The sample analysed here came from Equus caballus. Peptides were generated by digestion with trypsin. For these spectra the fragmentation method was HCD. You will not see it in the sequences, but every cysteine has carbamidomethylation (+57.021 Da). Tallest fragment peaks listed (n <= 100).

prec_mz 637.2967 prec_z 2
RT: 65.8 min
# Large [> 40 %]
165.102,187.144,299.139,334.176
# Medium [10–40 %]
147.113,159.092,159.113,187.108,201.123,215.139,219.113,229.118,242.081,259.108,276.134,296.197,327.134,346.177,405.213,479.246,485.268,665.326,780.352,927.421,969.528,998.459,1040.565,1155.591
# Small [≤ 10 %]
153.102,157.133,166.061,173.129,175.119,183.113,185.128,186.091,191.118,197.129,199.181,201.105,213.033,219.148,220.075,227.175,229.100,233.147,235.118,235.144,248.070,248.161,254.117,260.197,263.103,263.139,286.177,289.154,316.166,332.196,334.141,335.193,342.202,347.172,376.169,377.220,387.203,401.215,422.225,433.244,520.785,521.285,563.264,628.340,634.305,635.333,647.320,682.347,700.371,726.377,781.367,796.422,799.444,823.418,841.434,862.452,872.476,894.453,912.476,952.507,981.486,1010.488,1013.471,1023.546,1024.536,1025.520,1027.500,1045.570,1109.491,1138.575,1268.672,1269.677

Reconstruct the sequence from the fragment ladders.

Neutral mass 1272.579 Da (precursor m/z 637.2967, 2+).

From a start of water plus a proton (19.018), the y ions read from the C-terminal end:
y1 147.113: +128.095 = K
y2 248.161: +101.048 = T
y3 335.193: +87.032 = S
y4 422.225: +87.032 = S
y5 479.246: +57.021 = G
y6 665.326: +186.080 = W
y7 780.352: +115.026 = D
y8 927.421: +147.069 = F
y9 998.459: +71.038 = A
Beyond the last y ion, up to the whole peptide (MH+): 275.13 = possibly F + Q, or K + M(+15.99)

b ladder, starting at 1.007 for a proton, read from the N-terminus:
b2 276.134: +275.127 = possibly F + Q, or K + M(+15.99)
b3 347.172: +71.038 = A

Sequence with mass gaps: [275.127 Da]AFDWGSSTK.

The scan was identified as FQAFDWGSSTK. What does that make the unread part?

275.127: FQ, 275.127 by calculation
The whole peptide comes to 1272.578 Da, against 1272.579 measured.

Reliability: 99%
Peak identities: 147.113 = y1 | 248.161 = y2 | 335.193 = y3 | 422.225 = y4 | 479.246 = y5 | 665.326 = y6 | 780.352 = y7 | 927.421 = y8 | 998.459 = y9 | 276.134 = b2 | 347.172 = b3 | 647.320 = y6-H2O | 1109.491 = y10-NH3 | 259.108 = b2-NH3 | 159.092 = imm(W)
Likely interfering peptide: YYVTIIDAPGHRDFIK, 3+, precursor 636.67. Ions: 260.197 = y2 | 327.134 = b2 | 872.476 = y7 | 969.528 = y8 | 1040.565 = y9 | 1155.591 = y10 | 1268.672 = y11